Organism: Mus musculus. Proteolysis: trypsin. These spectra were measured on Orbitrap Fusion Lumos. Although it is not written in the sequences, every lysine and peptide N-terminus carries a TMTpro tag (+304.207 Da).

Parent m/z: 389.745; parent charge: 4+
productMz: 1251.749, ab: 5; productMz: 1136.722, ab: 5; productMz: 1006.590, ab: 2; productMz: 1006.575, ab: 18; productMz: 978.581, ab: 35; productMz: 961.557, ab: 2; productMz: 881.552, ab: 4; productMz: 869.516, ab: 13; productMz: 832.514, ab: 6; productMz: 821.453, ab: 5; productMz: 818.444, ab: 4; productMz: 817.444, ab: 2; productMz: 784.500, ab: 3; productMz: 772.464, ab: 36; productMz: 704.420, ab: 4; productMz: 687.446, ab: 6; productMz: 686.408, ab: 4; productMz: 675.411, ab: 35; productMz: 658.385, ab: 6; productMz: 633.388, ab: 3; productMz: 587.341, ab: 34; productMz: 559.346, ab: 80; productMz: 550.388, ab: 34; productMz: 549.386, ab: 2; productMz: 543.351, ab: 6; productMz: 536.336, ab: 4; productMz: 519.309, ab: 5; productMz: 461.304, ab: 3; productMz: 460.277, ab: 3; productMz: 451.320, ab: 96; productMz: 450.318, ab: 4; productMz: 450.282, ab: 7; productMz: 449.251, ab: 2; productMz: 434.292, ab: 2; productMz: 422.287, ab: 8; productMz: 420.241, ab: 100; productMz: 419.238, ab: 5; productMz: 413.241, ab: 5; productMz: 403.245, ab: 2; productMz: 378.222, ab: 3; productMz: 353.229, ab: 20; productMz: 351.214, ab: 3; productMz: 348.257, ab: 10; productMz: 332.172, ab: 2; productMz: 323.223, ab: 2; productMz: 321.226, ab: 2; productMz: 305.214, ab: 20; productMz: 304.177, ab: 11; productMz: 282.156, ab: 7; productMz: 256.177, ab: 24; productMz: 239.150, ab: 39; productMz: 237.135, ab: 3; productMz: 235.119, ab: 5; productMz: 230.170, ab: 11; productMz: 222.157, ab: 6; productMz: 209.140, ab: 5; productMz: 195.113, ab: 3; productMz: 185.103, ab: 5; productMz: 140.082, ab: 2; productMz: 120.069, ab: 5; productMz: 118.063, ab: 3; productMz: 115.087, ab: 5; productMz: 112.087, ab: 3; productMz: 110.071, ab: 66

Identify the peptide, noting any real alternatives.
{"DVRPPHVK": "secure, 99%"}

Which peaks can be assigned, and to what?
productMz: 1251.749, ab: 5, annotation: ?; productMz: 1136.722, ab: 5, annotation: y7; productMz: 1006.590, ab: 2, annotation: ?; productMz: 1006.575, ab: 18, annotation: b6; productMz: 978.581, ab: 35, annotation: a6; productMz: 961.557, ab: 2, annotation: ?; productMz: 881.552, ab: 4, annotation: y5; productMz: 869.516, ab: 13, annotation: b5; productMz: 832.514, ab: 6, annotation: ?; productMz: 821.453, ab: 5, annotation: ?; productMz: 818.444, ab: 4, annotation: ?; productMz: 817.444, ab: 2, annotation: ?; productMz: 784.500, ab: 3, annotation: y4; productMz: 772.464, ab: 36, annotation: b4; productMz: 704.420, ab: 4, annotation: ?; productMz: 687.446, ab: 6, annotation: y3; productMz: 686.408, ab: 4, annotation: ?; productMz: 675.411, ab: 35, annotation: b3; productMz: 658.385, ab: 6, annotation: b3-NH3; productMz: 633.388, ab: 3, annotation: ?; productMz: 587.341, ab: 34, annotation: ?; productMz: 559.346, ab: 80, annotation: ?; productMz: 550.388, ab: 34, annotation: y2; productMz: 549.386, ab: 2, annotation: ?; productMz: 543.351, ab: 6, annotation: ?; productMz: 536.336, ab: 4, annotation: ?; productMz: 519.309, ab: 5, annotation: b2; productMz: 461.304, ab: 3, annotation: ?; productMz: 460.277, ab: 3, annotation: ?; productMz: 451.320, ab: 96, annotation: y1; productMz: 450.318, ab: 4, annotation: ?; productMz: 450.282, ab: 7, annotation: int(VRPP); productMz: 449.251, ab: 2, annotation: ?; productMz: 434.292, ab: 2, annotation: y1-NH3; productMz: 422.287, ab: 8, annotation: ?; productMz: 420.241, ab: 100, annotation: b1; productMz: 419.238, ab: 5, annotation: ?; productMz: 413.241, ab: 5, annotation: ?; productMz: 403.245, ab: 2, annotation: ?; productMz: 378.222, ab: 3, annotation: b4-NH3++; productMz: 353.229, ab: 20, annotation: int(VRP); productMz: 351.214, ab: 3, annotation: int(RPP); productMz: 348.257, ab: 10, annotation: ?; productMz: 332.172, ab: 2, annotation: int(PPH); productMz: 323.223, ab: 2, annotation: ?; productMz: 321.226, ab: 2, annotation: ?; productMz: 305.214, ab: 20, annotation: cleaved tag; productMz: 304.177, ab: 11, annotation: ?; productMz: 282.156, ab: 7, annotation: ?; productMz: 256.177, ab: 24, annotation: int(VR); productMz: 239.150, ab: 39, annotation: ?; productMz: 237.135, ab: 3, annotation: int(HV); productMz: 235.119, ab: 5, annotation: int(PH); productMz: 230.170, ab: 11, annotation: ?; productMz: 222.157, ab: 6, annotation: ?; productMz: 209.140, ab: 5, annotation: int(HV-CO); productMz: 195.113, ab: 3, annotation: int(PP); productMz: 185.103, ab: 5, annotation: ?; productMz: 140.082, ab: 2, annotation: ?; productMz: 120.069, ab: 5, annotation: ?; productMz: 118.063, ab: 3, annotation: ?; productMz: 115.087, ab: 5, annotation: ?; productMz: 112.087, ab: 3, annotation: immonium R-NH3; productMz: 110.071, ab: 66, annotation: immonium H